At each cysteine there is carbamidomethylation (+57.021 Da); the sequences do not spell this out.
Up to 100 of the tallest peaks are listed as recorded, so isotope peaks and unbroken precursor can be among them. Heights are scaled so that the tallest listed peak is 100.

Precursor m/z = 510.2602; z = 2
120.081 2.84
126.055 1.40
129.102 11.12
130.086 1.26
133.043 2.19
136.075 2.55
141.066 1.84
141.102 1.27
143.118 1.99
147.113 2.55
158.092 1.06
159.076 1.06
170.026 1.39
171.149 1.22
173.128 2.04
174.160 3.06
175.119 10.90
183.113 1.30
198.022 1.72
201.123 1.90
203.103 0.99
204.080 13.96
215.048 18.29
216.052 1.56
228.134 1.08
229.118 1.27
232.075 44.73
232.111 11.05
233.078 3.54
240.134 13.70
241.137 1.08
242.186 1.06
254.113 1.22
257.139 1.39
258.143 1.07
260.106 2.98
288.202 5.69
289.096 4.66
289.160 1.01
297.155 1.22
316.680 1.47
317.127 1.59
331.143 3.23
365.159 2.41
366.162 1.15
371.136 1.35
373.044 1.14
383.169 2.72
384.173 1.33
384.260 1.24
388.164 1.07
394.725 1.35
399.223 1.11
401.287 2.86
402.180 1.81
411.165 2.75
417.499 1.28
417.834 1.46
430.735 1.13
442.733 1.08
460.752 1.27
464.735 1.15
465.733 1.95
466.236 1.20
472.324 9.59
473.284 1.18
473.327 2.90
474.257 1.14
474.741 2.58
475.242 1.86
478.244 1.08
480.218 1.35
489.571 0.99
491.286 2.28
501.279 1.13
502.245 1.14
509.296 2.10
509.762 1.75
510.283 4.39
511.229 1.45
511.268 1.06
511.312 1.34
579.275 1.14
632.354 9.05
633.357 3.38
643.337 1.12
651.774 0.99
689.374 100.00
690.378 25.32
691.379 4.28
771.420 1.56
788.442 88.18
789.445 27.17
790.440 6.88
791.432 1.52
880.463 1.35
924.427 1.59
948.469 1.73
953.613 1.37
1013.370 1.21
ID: ACVGCAIIR (prob. 99%)
Modifications: only the fixed ones; Chemical formula: C41H74N14O12S2; Share of listed intensity explained: 72%; Order not shown by the fragments: none
Peaks accounted for: 175.119 y1 | 288.202 y2 | 401.287 y3 | 472.324 y4 | 632.354 y5 | 316.680 y5^2 | 689.374 y6 | 788.442 y7 | 394.725 y7^2 | 948.469 y8 | 474.741 y8^2 | 232.075 b2 | 331.143 b3 | 388.164 b4 | 158.092 y1-NH3 | 384.260 y3-NH3 | 771.420 y7-NH3 | 204.080 a2 | 232.111 internal CV-CO | 260.106 internal CV | 289.096 internal GCA | 317.127 internal CVG | 402.180 internal GCAI | 133.043 Imm-C(cam) | 233.078 b2 iso1 | 473.327 y4 iso1 | 475.242 y8^2 iso1 | 633.357 y5 iso1 | 690.378 y6 iso1 | 691.379 y6 iso2 | 789.445 y7 iso1

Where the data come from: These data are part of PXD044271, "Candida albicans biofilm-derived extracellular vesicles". Organism of origin: Candida albicans. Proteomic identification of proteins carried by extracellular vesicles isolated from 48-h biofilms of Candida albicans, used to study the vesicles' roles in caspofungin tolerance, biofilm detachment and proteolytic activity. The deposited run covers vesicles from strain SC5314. Sample conditions: strain: SC5314; material: biofilm-derived extracellular vesicles; medium: RPMI 1640 with HEPES; time: 48 h biofilm growth. Protease for the digest: trypsin. Instrument = Q Exactive HF.